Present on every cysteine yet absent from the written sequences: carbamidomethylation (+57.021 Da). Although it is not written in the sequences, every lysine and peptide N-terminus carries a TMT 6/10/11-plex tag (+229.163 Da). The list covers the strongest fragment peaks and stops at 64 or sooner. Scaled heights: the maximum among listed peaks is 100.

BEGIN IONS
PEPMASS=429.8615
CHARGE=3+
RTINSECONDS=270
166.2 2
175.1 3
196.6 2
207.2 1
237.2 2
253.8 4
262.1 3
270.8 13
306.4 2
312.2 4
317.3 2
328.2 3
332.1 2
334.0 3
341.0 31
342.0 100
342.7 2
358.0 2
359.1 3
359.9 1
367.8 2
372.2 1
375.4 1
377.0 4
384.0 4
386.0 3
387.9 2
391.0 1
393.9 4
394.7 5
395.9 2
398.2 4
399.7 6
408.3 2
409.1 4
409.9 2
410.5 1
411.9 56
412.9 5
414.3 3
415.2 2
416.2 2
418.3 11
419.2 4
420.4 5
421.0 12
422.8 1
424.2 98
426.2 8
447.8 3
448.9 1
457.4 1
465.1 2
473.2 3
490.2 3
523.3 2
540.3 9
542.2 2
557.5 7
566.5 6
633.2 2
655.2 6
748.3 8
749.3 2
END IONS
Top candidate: ENCDNNHR (0.99)
Modifications: only the fixed ones; Formula: C46[13C]4H79N18[15N]O19S; Calculated monoisotopic mass: 1286.5625 Da; Precursor mass error: +0.1 ppm; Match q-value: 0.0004; Protein match: Elongator complex protein 4 (Elp4, Q9ER73); Protein's organism: Mus musculus; Observed mass: 1286.563 Da
Explained peaks:
- 175.1: y1
- 312.2: y2
- 426.2: y3
- 540.3: y4
- 270.8: y4++
- 655.2: y5
- 328.2: y5++
- 359.1: b1
- 473.2: b2
- 748.3: b4
- 424.2: prec-H2O+++
- 749.3: b4 13C

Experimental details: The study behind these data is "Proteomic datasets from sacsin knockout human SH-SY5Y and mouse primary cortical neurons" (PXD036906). Source organism: Mus musculus. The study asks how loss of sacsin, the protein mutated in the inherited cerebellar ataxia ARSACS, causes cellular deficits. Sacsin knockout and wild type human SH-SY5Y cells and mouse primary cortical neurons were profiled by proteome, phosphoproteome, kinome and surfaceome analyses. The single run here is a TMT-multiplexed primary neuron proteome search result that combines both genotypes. Protein digestion was performed with trypsin. Which fragmentation method? CID. The fragment scans are low resolution (about ±0.5 m/z).